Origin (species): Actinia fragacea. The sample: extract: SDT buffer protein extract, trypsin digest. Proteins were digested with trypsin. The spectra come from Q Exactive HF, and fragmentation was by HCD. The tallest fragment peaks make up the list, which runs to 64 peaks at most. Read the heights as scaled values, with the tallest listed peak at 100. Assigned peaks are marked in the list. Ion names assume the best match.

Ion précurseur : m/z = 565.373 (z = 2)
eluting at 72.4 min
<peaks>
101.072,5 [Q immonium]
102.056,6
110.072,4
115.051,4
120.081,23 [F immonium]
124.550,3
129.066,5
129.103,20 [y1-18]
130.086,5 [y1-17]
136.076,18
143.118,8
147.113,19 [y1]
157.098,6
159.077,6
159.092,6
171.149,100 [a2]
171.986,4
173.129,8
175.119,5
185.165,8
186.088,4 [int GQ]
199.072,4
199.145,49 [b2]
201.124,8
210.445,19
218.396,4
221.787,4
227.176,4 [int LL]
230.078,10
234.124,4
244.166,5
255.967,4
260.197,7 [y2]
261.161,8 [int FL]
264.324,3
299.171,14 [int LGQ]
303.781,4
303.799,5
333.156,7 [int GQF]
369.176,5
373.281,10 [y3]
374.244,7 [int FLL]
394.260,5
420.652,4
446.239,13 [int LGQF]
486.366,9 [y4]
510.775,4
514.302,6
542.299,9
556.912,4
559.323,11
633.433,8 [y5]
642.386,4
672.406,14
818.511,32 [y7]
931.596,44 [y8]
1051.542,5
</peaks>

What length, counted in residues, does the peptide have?
The peptide has 10 residues.

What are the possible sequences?
1. VVLGQFLLLK (99%)

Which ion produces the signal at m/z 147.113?
The peak at m/z 147.113 belongs to y1, i.e. the last residue (K), charge 1+.

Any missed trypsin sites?
No site was missed.

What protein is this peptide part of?
Barrier-to-autointegration factor-like protein (LOC116294882, A0A6P8HSL3, Actinia tenebrosa), residues 45 to 54.